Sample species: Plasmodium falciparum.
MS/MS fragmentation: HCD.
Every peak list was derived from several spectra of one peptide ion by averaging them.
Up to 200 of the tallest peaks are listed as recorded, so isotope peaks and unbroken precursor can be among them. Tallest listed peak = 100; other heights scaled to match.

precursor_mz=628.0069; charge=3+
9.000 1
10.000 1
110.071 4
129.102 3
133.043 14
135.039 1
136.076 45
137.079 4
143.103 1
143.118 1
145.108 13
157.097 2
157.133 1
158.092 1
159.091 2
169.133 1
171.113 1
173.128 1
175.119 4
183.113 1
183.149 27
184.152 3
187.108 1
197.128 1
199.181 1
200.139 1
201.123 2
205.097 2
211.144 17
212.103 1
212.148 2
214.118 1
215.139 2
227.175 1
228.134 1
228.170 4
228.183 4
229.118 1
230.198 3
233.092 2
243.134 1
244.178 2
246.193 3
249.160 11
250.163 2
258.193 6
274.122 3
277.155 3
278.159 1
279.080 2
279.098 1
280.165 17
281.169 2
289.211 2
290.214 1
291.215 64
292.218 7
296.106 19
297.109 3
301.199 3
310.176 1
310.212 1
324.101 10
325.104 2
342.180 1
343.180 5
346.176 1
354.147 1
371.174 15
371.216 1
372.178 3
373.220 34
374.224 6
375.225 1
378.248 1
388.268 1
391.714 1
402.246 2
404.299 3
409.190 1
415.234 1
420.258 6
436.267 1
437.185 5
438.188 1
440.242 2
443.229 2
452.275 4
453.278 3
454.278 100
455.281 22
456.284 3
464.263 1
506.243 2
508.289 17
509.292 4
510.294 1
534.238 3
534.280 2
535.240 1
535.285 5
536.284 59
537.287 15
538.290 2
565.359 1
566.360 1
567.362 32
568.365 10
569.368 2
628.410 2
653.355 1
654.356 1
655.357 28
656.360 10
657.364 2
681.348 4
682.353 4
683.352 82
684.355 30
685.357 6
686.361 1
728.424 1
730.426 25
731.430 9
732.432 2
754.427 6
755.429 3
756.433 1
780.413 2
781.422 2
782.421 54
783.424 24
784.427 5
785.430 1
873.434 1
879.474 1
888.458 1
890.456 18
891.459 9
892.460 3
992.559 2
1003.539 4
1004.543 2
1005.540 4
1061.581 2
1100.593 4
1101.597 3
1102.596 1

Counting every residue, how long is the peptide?
The peptide is 12 residues long.

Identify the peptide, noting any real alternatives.
[iTRAQ4plex]-IDYFVPLC[Carbamidomethyl]YIYK[iTRAQ4plex], 0.99

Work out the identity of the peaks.
133.043 = imm(C(cam)) | 136.076 = imm(Y) | 137.079 = imm(Y) M+1 | 145.108 = whole tag | 169.133 = internal VP-CO | 183.149 = internal PL-CO | 184.152 = internal PL-CO M+1 | 197.128 = internal VP | 211.144 = internal PL | 212.148 = internal PL M+1 | 230.198 = a1 | 249.160 = internal YI-CO | 250.163 = internal YI-CO M+1 | 258.193 = b1 | 274.122 = internal LC[Carbamidomethyl] | 277.155 = internal YI | 278.159 = internal YI M+1 | 279.098 = internal DY | 291.215 = y1 | 292.218 = y1 M+1 | 296.106 = internal C[Carbamidomethyl]Y-CO | 297.109 = internal C[Carbamidomethyl]Y-CO M+1 | 310.212 = internal VPL | 324.101 = internal C[Carbamidomethyl]Y | 325.104 = internal C[Carbamidomethyl]Y M+1 | 371.174 = internal PLC[Carbamidomethyl] | 372.178 = internal PLC[Carbamidomethyl] M+1 | 373.220 = b2 | 374.224 = b2 M+1 | 375.225 = b2 M+2 | 436.267 = y2-H2O | 437.185 = internal LC[Carbamidomethyl]Y | 438.188 = internal LC[Carbamidomethyl]Y M+1 | 454.278 = y2 | 455.281 = y2 M+1 | 456.284 = y2 M+2 | 508.289 = a3 | 509.292 = a3 M+1 | 510.294 = a3 M+2 | 534.238 = internal PLC[Carbamidomethyl]Y | 535.240 = internal PLC[Carbamidomethyl]Y M+1 | 536.284 = b3 | 537.287 = b3 M+1 | 538.290 = b3 M+2 | 567.362 = y3 | 568.365 = y3 M+1 | 569.368 = y3 M+2 | 655.357 = a4 | 656.360 = a4 M+1 | 657.364 = a4 M+2 | 683.352 = b4 | 684.355 = b4 M+1 | 685.357 = b4 M+2 | 686.361 = b4 M+3 | 730.426 = y4 | 731.430 = y4 M+1 | 732.432 = y4 M+2 | 754.427 = a5 | 755.429 = a5 M+1 | 756.433 = a5 M+2 | 782.421 = b5 | 783.424 = b5 M+1 | 784.427 = b5 M+2 | 785.430 = b5 M+3 | 873.434 = y5-NH3 | 879.474 = b6 | 890.456 = y5 | 891.459 = y5 M+1 | 892.460 = y5 M+2 | 992.559 = b7 | 1003.539 = y6 | 1004.543 = y6 M+1 | 1100.593 = y7 | 1101.597 = y7 M+1 | 1102.596 = y7 M+2

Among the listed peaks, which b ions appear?
b1, b2, b3, b4, b5, b6 and b7.